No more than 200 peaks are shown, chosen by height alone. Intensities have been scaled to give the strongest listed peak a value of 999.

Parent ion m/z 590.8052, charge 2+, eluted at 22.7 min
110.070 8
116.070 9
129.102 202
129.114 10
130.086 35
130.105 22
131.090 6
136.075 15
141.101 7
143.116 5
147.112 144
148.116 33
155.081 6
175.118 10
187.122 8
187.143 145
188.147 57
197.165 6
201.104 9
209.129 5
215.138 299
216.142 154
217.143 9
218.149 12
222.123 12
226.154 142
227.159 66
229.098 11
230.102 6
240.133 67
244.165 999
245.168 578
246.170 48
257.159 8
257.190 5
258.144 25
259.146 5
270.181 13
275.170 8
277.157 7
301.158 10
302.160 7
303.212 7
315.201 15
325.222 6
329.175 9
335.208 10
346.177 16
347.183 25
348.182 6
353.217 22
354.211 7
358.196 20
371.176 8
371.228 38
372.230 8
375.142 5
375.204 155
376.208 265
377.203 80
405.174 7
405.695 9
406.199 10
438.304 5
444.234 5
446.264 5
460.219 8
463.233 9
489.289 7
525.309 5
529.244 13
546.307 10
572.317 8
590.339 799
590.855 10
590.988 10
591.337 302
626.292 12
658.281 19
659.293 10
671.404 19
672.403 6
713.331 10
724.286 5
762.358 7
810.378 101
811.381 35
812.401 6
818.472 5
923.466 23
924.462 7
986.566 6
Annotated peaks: y1 +K = 147.112, y2 +Q = 275.170, y4 +GM = 463.233, y5 +Y = 626.292, y6 +S = 713.331, y7 +P = 810.378, y7++ = 405.695, y8 +L = 923.466, b2 +EK = 258.144, b3 +L = 371.228, y1-H2O = 129.102, y1-NH3 = 130.086, y2-H2O = 257.159, b2-H2O = 240.133, b3-H2O = 353.217, immonium Y = 136.075, y1-H2O iso1 = 130.105, y1-NH3 iso1 = 131.090, y1 iso1 = 148.116, b2 iso1 = 259.146, b3 iso1 = 372.230, y7 iso1 = 811.381, y8 iso1 = 924.462
ID: EKLPSYGMQK
How sure: very strong, 99%
Mods: none
Molecular formula: C52H85N13O16S
Theoretical neutral mass: 1179.5958 Da
Mass error: +0.0 ppm
Share of listed intensity explained: 16%
Bond coverage: 7 of 9
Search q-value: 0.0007
Protein: ATP-dependent DNA/RNA helicase DHX36 (DHX36, Q9H2U1)
Protein positions: 205-214
Protein's organism: Homo sapiens
Precursor neutral mass: 1179.596 Da

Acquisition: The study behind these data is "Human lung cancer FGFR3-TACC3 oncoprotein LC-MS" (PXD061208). This one is from Homo sapiens. Sample conditions: strain: A549; material: cell lysate immunoprecipitate; genotype: FGFR3 overexpression; extract: anti-FLAG immunoprecipitation. enzyme=trypsin. Fragmentation: HCD; instrument: Orbitrap Exploris 480.